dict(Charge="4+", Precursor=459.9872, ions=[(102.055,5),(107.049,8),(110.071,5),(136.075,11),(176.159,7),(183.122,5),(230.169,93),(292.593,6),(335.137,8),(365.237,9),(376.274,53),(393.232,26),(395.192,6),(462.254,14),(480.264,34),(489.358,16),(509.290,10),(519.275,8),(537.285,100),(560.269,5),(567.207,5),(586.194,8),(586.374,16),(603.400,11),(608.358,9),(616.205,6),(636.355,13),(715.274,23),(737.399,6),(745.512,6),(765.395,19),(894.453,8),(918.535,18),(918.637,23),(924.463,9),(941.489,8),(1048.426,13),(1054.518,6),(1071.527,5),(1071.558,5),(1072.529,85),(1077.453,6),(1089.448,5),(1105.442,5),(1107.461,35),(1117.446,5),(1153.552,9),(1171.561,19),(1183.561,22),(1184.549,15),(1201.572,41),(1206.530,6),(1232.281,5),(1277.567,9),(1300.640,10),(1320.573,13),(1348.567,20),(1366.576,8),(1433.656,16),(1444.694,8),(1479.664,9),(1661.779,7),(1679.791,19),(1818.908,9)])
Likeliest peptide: not identified
Neutral mass: 1835.920 Da

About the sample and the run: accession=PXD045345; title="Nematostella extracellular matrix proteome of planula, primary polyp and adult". Sample: Nematostella vectensis. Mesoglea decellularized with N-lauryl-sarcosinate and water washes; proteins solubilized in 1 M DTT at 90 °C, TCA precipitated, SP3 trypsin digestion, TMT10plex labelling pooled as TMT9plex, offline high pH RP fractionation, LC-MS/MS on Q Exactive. Recorded for this sample: material: decellularized mesoglea (extracellular matrix). The proteins underwent trypsin digestion. Acquired on Q Exactive.